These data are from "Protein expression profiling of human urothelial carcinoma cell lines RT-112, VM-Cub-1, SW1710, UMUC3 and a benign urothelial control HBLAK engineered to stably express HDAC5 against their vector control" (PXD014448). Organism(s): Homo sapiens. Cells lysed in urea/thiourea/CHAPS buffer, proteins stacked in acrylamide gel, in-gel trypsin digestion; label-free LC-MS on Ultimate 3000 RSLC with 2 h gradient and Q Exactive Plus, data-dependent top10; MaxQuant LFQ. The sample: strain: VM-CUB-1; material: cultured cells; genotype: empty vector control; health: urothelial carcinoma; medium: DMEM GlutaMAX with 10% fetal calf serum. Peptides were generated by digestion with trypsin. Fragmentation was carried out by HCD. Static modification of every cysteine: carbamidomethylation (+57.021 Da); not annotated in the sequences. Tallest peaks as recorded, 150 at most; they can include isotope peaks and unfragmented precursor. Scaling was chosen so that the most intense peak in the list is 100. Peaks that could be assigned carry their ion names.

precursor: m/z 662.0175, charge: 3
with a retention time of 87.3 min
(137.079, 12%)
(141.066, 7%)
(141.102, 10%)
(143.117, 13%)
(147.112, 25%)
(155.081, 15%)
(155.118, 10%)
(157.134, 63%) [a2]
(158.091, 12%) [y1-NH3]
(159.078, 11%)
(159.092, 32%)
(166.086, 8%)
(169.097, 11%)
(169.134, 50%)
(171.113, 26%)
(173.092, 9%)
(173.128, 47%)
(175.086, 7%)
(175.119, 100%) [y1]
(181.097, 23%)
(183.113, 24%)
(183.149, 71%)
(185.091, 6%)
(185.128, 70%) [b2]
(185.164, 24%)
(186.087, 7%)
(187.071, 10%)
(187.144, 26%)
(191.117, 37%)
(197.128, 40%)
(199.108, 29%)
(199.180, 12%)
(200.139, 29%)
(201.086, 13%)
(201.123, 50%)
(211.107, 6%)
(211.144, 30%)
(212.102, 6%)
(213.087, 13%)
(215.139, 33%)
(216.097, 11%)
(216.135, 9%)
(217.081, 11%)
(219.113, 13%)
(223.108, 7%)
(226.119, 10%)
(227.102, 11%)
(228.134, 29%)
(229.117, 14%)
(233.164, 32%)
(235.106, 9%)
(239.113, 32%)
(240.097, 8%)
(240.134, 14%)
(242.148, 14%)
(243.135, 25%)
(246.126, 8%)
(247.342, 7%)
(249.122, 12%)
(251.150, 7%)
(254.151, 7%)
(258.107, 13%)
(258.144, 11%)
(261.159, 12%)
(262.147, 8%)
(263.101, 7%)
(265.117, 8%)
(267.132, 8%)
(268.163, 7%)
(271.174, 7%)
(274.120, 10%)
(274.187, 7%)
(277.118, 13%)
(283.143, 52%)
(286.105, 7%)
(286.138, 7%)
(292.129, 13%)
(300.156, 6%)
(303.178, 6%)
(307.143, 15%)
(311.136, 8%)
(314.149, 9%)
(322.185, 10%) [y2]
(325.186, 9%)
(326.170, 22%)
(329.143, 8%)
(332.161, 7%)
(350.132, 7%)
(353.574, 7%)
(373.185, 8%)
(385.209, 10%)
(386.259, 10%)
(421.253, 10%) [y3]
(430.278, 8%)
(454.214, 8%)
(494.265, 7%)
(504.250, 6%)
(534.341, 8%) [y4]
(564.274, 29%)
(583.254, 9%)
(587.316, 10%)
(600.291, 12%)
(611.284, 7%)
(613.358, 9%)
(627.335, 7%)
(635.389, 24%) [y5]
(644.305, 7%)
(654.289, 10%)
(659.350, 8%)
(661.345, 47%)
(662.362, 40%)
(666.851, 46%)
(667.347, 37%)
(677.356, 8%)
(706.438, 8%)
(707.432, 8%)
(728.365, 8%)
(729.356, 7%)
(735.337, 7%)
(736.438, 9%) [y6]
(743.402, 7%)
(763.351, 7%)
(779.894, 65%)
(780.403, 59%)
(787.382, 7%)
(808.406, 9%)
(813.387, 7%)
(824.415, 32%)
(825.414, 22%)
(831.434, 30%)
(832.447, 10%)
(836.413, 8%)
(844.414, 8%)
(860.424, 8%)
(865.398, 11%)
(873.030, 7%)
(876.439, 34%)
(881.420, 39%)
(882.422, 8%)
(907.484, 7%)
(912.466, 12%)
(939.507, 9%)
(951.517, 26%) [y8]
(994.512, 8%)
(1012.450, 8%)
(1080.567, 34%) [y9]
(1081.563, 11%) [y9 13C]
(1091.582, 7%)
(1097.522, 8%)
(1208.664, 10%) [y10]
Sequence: LALSDFEKENTTTIVFR
Confidence: 0.99
Competing matches: none
Theoretical neutral mass: 1983.0313 Da; Precursor error: -0.3 ppm; Bonds covered: 10 of 16; Organism: Homo sapiens; Precursor neutral mass: 1983.031 Da